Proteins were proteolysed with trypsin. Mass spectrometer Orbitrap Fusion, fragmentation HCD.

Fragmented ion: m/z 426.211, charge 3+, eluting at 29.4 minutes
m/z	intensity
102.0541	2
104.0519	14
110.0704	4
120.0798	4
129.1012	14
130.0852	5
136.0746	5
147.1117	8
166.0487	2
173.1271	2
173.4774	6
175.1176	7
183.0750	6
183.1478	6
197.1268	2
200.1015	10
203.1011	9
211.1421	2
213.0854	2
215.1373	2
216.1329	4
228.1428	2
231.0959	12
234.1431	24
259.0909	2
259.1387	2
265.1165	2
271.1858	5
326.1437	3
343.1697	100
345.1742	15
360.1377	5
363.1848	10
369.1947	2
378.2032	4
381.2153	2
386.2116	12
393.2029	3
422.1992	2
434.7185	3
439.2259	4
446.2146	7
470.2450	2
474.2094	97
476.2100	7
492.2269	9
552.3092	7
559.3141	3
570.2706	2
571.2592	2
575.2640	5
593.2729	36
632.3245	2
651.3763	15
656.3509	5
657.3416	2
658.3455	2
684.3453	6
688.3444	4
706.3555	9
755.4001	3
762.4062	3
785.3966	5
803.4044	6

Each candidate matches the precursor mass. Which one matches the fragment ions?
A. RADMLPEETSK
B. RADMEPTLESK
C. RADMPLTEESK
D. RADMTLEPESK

Option C.

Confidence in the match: 99%
Fragment ions: y(1) (147.1117) | y(2) (234.1431) | y(3) (363.1848) | y(4) (492.2269) | y(5) (593.2729) | y(6) (706.3555) | y(7) (803.4044) | b(2) (228.1428) | b(3) (343.1697) | b(4) (474.2094) | b(5) (571.2592) | b(6) (684.3453) | b(7) (785.3966) | b(7)++ (393.2029) | y(1)-H2O (129.1012) | y(1)-NH3 (130.0852) | y(2)-H2O (216.1329) | y(3)-H2O (345.1742) | y(5)-H2O (575.2640) | y(6)-H2O (688.3444) | b(3)-NH3 (326.1437) | a(4) (446.2146) | a(6) (656.3509) | internal-PL-CO (183.1478) | internal-LT-H2O (197.1268) | internal-TE-CO (203.1011) | internal-PL (211.1421) | internal-TE-H2O (213.0854) | internal-LT (215.1373) | internal-TE (231.0959) | internal-EE (259.0909) | internal-TEE (360.1377) | internal-PLTEE (570.2706) | immonium E (102.0541) | immonium M (104.0519)